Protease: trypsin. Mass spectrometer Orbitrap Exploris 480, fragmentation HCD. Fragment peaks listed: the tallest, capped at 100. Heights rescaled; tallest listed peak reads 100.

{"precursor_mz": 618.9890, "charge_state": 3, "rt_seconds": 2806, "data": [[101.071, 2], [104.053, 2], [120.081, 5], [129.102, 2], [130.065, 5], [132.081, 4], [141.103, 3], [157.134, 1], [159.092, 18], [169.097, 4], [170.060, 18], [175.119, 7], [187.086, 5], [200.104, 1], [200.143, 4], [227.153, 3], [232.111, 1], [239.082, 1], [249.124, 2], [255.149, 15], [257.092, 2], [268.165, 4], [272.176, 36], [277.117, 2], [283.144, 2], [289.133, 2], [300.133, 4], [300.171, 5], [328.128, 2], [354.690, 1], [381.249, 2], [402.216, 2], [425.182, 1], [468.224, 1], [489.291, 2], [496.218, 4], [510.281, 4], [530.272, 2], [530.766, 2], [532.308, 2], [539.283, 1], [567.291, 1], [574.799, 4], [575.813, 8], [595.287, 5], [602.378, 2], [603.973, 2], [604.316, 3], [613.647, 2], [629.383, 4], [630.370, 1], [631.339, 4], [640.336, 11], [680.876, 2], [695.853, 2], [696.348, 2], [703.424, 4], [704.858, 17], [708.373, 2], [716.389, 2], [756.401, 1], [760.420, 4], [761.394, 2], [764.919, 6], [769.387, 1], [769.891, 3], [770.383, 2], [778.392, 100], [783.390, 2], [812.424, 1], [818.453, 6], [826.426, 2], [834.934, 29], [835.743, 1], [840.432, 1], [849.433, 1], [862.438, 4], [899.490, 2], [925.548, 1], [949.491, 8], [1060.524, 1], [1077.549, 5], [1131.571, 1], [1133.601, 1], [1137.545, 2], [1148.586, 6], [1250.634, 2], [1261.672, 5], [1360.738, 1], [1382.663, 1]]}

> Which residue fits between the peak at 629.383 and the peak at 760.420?
The residue matching the gap of 131.037 is methionine (M), residue mass 131.040.

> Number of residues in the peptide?
Residue count: 14.

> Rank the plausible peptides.
WIFEESFRMPLIMR, probability 90%

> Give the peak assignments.
175.119 → y1
629.383 → y5
760.420 → y6
575.813 → y9²⁺
640.336 → y10²⁺
704.858 → y11²⁺
778.392 → y12²⁺
834.934 → y13²⁺
300.171 → b2
289.133 → y2-NH3
402.216 → y3-NH3
899.490 → y7-NH3
1133.601 → y9-NH3
631.339 → y10-H2O²⁺
695.853 → y11-H2O²⁺
696.348 → y11-NH3²⁺
769.387 → y12-H2O²⁺
826.426 → y13-NH3²⁺
272.176 → a2
249.124 → int FE-CO
277.117 → int FE
104.053 → imm. M
120.081 → imm. F
159.092 → imm. W

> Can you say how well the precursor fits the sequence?
Computed m/z 618.9846, giving +7.1 ppm error.

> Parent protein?
Sulfatase (Amuc_1033, B2UQX4), residues 407 to 420.

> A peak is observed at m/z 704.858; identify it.
The peak at m/z 704.858 is the ion y11²⁺, which here means the last 11 residues (EESFRMPLIMR), charge 2+.

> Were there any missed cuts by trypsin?
1; cleavage was missed after R8.